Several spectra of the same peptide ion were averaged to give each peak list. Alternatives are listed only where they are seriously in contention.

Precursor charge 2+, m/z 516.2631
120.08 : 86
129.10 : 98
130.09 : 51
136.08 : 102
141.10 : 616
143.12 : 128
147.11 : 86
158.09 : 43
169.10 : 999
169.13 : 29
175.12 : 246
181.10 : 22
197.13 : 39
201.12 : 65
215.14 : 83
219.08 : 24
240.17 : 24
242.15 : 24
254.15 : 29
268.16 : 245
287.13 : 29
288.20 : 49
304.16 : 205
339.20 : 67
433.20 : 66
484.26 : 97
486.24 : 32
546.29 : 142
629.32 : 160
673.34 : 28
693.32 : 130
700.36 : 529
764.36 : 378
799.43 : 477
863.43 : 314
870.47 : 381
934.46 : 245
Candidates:
- PAVAM(ox)LEER - 99%
Theoretical neutral mass: 1030.5117 Da
Intensity explained: 86%
Bond coverage: 8 of 8
Organism: Escherichia coli
Identified fragments: a2 = 141.10 | y1-NH3 = 158.09 | b2 = 169.10 | y1 = 175.12 | int(AM(ox)) = 219.08 | a3 = 240.17 | int(AVA) = 242.15 | b3 = 268.16 | y2-NH3 = 287.13 | y2 = 304.16 | b4 = 339.20 | y3 = 433.20 | p-CH4SO 2+ = 484.26 | b5 = 486.24 | y4 = 546.29 | y5-CH4SO = 629.32 | y5 = 693.32 | y6-CH4SO = 700.36 | y6 = 764.36 | y7-CH4SO = 799.43 | y7 = 863.43 | y8-CH4SO = 870.47 | y8 = 934.46

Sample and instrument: The sample comes from Escherichia coli. Fragmentation used: HCD.